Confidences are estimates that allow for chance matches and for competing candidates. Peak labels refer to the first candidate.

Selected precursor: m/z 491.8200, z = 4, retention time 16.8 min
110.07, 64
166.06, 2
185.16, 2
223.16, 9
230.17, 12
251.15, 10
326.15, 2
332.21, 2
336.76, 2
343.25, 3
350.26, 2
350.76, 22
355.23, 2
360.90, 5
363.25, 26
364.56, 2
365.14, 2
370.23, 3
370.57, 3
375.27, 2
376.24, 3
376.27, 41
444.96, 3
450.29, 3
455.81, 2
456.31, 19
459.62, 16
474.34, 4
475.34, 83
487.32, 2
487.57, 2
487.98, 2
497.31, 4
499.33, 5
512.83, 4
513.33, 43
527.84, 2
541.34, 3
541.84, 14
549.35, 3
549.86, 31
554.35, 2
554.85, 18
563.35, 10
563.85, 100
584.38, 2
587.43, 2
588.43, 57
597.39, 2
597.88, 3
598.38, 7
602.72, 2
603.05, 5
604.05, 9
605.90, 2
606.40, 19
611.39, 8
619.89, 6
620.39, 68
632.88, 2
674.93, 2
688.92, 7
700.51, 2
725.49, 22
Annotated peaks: 376.27 = y1 +K[+229.1629], 475.34 = y2 +V, 588.43 = y3 +L, 725.49 = y4 +H, 363.25 = y4 2+, 632.88 = y9 2+, 541.34 = y10 3+ +K[+229.1629], 343.25 = b1 +[+229.1629]-I, 700.51 = b2 +K[+229.1629], 350.76 = b2 2+, 456.31 = b4 2+ +PN, 513.33 = b5 2+ +N, 563.85 = b6 2+ +T, 620.39 = b7 2+ +I, 688.92 = b8 2+ +H, 459.62 = b8 3+, 497.31 = b9 3+ +L, 554.85 = b6-H2O 2+, 611.39 = b7-H2O 2+, 487.32 = parent-H2O 4+, 487.57 = parent-NH3 4+, 223.16 = int. IH-CO, 251.15 = int. IH, 326.15 = int. PNN, 110.07 = Imm-H, 230.17 = intact tag
Ranked matches:
1. [+229.1629]-IK[+229.1629]PNNTIHLVK[+229.1629] 99%
PTMs: a TMT 6/10/11-plex tag on the N-terminus, a TMT 6/10/11-plex tag on K2 and a TMT 6/10/11-plex tag on K11; Formula: C82[13C]12H161N20[15N]3O21; Theoretical neutral mass: 1963.2551 Da; Explained intensity: 79%; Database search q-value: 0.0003; Protein's organism: Chaetomium thermophilum; Observed mass: 1963.251 Da; Order not fixed by the main ion series: P3-N4

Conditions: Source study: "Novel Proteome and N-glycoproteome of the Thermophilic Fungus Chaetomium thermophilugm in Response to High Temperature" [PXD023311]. In terms of species, the sample is from Thermochaetoides thermophila. The enzyme used for digestion was trypsin. Measured on Q Exactive Plus (HCD).